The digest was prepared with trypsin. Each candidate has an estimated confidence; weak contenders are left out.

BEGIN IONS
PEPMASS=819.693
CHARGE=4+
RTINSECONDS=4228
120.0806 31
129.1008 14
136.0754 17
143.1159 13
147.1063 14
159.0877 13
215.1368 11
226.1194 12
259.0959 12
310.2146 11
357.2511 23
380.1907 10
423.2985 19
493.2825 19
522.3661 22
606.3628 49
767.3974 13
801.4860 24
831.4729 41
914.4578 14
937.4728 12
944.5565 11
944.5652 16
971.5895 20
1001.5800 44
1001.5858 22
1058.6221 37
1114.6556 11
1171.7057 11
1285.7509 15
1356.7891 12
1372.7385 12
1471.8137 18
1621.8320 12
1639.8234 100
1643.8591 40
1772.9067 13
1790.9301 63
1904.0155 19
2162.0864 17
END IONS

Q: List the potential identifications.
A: LHEILPQLGIEEIFGDN(deam)ANLSGITNTKPLK (95%)

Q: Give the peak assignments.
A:
  120.08 immonium F
  129.10 y1-H2O
  226.12 internal PQ
  357.25 y3
  380.19 b3
  493.28 b4
  606.36 b5
  801.49 y7
  831.47 b7
  944.56 b8
  971.59 y9
  1001.58 b9
  1058.62 y10
  1114.66 b10
  1171.71 y11
  1285.75 y12
  1356.79 y13
  1372.74 b12
  1471.81 y14
  1643.86 y16
  1772.91 y17-H2O
  1790.93 y17
  1904.02 y18
  2162.09 y20

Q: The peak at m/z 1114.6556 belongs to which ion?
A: The ion b10 gives the peak at m/z 1114.6556; it corresponds to the first 10 residues (LHEILPQLGI), charge 1+.